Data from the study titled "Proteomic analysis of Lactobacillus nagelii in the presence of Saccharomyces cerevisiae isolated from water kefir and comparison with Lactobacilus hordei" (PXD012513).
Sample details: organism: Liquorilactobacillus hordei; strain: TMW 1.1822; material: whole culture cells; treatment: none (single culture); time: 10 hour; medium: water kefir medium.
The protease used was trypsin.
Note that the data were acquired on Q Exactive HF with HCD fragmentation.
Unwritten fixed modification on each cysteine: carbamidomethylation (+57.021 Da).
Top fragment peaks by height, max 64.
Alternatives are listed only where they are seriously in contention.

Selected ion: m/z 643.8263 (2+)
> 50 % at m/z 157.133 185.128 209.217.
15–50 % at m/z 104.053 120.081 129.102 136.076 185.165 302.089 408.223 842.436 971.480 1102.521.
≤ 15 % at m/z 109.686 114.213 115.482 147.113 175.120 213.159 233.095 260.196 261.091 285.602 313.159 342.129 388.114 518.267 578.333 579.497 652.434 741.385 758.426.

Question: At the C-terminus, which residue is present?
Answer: K, lysine.

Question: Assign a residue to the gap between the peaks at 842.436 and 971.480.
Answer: The distance between the peaks is 129.044, which fits the residue mass of glutamate (E), 129.043.

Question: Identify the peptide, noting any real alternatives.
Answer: AIMETYGLNFK (very strong)

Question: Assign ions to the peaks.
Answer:
147.113 → y1
408.223 → y3
578.333 → y5
741.385 → y6
842.436 → y7
971.480 → y8
1102.521 → y9
185.128 → b2
129.102 → y1-H2O
157.133 → a2
233.095 → int(ME-CO)
261.091 → int(ME)
104.053 → immonium M
120.081 → immonium F
136.076 → immonium Y

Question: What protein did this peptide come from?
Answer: Ribosomal RNA small subunit methyltransferase A (rsmA, A0A3Q8C8T4, Liquorilactobacillus hordei), residues 16 to 26.

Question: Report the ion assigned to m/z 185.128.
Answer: The annotation at m/z 185.128 is b2, which stands for the first 2 residues (AI), charge 1+.

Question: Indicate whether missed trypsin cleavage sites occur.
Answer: It has none.

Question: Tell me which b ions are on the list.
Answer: b2.